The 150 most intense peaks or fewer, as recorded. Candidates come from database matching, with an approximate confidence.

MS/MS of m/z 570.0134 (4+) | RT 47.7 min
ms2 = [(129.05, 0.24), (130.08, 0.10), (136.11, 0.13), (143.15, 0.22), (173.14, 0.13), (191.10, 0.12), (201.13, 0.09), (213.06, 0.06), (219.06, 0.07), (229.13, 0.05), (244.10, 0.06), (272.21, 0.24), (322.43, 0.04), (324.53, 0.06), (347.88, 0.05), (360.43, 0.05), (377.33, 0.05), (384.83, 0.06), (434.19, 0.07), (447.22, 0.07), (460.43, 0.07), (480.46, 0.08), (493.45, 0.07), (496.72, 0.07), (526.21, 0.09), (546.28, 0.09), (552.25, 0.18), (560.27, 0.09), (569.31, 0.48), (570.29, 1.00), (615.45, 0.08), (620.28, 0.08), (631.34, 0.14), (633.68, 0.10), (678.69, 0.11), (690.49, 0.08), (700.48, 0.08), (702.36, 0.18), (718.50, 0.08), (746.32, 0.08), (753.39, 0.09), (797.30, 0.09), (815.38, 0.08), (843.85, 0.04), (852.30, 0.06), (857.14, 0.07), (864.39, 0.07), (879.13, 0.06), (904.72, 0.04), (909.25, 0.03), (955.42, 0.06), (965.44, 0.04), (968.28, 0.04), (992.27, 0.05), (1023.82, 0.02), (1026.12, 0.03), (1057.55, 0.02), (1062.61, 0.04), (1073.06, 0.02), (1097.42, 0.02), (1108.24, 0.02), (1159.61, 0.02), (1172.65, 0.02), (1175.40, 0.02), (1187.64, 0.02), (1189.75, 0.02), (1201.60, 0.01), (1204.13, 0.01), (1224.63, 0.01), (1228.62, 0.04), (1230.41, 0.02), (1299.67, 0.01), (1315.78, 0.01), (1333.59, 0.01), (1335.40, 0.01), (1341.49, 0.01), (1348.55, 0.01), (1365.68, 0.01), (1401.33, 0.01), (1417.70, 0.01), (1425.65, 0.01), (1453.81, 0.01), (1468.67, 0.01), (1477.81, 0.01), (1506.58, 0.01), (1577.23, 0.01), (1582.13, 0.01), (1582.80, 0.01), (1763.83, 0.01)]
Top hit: SMEAEMIHM(ox)QEELAAAERGK (low); else SMEAEM(ox)IHMQEELAAAERGK (low)
Neutral mass: 2276.024 Da
What each peak is, assuming the first: 360.43 [y3]; 560.27 [y5]; 631.34 [y6]; 702.36 [y7]; 815.38 [y8]; 1201.60 [y11]; 1348.55 [y12]; 620.28 [y16 3+]; 965.44 [y17 2+]; 219.06 [b2]; 347.88 [b3]; 1333.59 [b11]; 129.05 [y1-H2O]; 1468.67 [y13-NH3]; 191.10 [a2]

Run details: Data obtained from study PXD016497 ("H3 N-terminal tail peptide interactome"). This sample is of Xenopus laevis origin. Conditions of this sample: material: egg extract; extract: biotinylated H3.3 N-terminal tail peptide pull-down, streptavidin beads. Proteins were proteolysed with trypsin. MS2 spectra: HCD, acquired on Orbitrap Fusion. Fragment tolerance: 0.5 m/z.